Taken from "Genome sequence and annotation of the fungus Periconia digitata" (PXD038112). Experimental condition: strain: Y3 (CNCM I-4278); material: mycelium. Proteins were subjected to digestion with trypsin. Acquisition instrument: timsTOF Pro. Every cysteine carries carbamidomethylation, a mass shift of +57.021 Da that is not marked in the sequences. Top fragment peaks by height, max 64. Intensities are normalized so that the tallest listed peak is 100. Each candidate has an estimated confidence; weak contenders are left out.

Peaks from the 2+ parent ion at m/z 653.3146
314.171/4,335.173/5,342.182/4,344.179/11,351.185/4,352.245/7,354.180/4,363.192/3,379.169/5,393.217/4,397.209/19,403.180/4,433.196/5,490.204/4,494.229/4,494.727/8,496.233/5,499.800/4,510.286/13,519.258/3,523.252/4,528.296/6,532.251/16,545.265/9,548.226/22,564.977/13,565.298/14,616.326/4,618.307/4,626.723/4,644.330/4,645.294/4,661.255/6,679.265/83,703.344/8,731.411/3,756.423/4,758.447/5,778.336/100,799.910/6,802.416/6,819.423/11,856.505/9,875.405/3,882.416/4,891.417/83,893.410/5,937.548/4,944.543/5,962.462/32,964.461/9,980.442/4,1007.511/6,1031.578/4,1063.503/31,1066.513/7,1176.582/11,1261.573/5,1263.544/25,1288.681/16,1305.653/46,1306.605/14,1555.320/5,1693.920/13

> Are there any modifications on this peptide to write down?
Negative.

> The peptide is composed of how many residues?
Number of residues: 11.

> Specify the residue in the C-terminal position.
Residue: arginine (R).

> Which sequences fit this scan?
ELTALVMDEER
Assignment confidence: 99%

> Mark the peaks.
433.196 (y3), 548.226 (y4), 679.265 (y5), 778.336 (y6), 891.417 (y7), 962.462 (y8), 1063.503 (y9), 532.251 (y9^2), 1176.582 (y10), 344.179 (b3), 528.296 (b5), 661.255 (y5-H2O), 523.252 (y9-H2O^2), 397.209 (b4-H2O), 510.286 (b5-H2O)

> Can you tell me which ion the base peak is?
Identity of m/z 778.336: y6 - the last 6 residues (VMDEER), charge 1+.